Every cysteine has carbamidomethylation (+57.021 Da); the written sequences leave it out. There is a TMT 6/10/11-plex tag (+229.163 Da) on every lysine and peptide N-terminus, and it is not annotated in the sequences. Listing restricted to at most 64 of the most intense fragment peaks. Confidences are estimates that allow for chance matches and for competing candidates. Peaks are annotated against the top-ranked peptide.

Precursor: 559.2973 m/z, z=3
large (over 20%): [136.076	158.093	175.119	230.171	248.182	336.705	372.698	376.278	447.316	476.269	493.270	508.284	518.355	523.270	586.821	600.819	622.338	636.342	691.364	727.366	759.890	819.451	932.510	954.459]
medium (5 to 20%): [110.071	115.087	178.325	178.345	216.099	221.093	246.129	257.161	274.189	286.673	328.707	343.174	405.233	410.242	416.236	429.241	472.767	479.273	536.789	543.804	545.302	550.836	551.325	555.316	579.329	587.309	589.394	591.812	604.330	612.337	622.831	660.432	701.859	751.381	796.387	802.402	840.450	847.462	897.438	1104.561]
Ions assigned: y(1) +R (175.119), y(2) +V (274.189), y(3) +M (405.233), y(4) +A (476.269), y(5) +Q (604.330), y(6) +S (691.364), y(8) +LQ (932.510), y(10) +GD (1104.561), b(2) +GE (416.236), b(3)++ +R (286.673), b(5)++ +GD (372.698), b(6)++ +L (429.241), b(7)++ +Q (493.270), b(8)++ +S (536.789), b(9)++ +Q (600.819), b(10)++ +A (636.342), b(11)++ +M (701.859), b(12)++ +V (751.381), y(1)-NH3 (158.093), y(2)-NH3 (257.161), y(5)-NH3 (587.309), y(7)-NH3 (802.402), b(3)-NH3 (555.316), b(4)-NH3 (612.337), b(5)-NH3 (727.366), b(6)-NH3 (840.450), b(9)-H2O++ (591.812), int QS (216.099), int ERG (343.174), cleaved tag (230.171)
Matches:
  GERGDLQSQAMVR [99%]
Monoisotopic mass: 1674.8674 Da
Precursor error: +1.6 ppm
Cleavages seen: 10 of 12
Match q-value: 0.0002
Precursor neutral mass: 1674.870 Da

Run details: The biological source of the sample is Homo sapiens. Experimental condition: material: lower extremity artery. Protein cleavage by trypsin. Fragmentation: HCD; instrument: TripleTOF 5600.